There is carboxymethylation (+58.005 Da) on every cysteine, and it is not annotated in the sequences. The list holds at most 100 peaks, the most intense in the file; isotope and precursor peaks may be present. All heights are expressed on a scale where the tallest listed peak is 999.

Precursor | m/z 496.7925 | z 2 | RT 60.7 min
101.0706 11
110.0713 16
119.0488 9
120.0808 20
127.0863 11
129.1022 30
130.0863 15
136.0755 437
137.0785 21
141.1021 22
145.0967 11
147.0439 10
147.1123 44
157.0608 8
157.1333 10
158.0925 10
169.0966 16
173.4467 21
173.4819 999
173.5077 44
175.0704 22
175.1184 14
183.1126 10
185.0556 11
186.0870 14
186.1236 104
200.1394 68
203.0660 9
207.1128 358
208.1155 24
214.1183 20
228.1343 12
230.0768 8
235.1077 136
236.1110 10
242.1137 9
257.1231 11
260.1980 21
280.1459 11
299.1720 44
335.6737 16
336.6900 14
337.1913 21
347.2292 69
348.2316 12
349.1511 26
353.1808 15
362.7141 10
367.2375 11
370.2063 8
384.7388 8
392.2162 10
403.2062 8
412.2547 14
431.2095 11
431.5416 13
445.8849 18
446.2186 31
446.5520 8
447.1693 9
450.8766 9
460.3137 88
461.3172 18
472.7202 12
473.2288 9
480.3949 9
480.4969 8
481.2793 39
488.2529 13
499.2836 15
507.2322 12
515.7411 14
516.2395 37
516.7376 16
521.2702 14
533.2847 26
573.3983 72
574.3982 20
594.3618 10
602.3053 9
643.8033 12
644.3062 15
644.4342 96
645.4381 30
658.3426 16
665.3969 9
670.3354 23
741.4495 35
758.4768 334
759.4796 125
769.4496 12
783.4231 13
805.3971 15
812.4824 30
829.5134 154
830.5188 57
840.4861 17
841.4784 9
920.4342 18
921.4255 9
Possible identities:
1) YANALLSIK 0.99
Mods: none
Calculated mass: 991.5702 Da
Precursor mass error: +0.2 ppm
Intensity explained: 53%
Bond coverage: 8 of 8
Precursor neutral mass: 991.570 Da
Fragment annotation: 147.1123 [y(1)]; 260.1980 [y(2)]; 347.2292 [y(3)]; 460.3137 [y(4)]; 573.3983 [y(5)]; 644.4342 [y(6)]; 758.4768 [y(7)]; 829.5134 [y(8)]; 235.1077 [b(2)]; 349.1511 [b(3)]; 129.1022 [y(1)-H2O]; 130.0863 [y(1)-NH3]; 741.4495 [y(7)-NH3]; 812.4824 [y(8)-NH3]; 207.1128 [a(2)]; 158.0925 [AN-CO internal]; 186.0870 [AN internal]; 257.1231 [ANA internal]; 299.1720 [NAL internal]; 370.2063 [ANAL internal]; 412.2547 [NALL internal]; 136.0755 [Y immonium]; 137.0785 [Y immonium 13C]; 208.1155 [a(2) 13C]; 236.1110 [b(2) 13C]; 348.2316 [y(3) 13C]; 461.3172 [y(4) 13C]; 574.3982 [y(5) 13C]; 645.4381 [y(6) 13C]; 759.4796 [y(7) 13C]; 830.5188 [y(8) 13C]

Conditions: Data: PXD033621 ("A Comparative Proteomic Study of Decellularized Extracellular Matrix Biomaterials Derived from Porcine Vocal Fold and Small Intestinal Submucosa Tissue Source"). Sample species: Sus scrofa. Sample conditions: material: vocal fold; treatment: native (not decellularized). Proteins were subjected to digestion with trypsin. Source instrument: Orbitrap Fusion.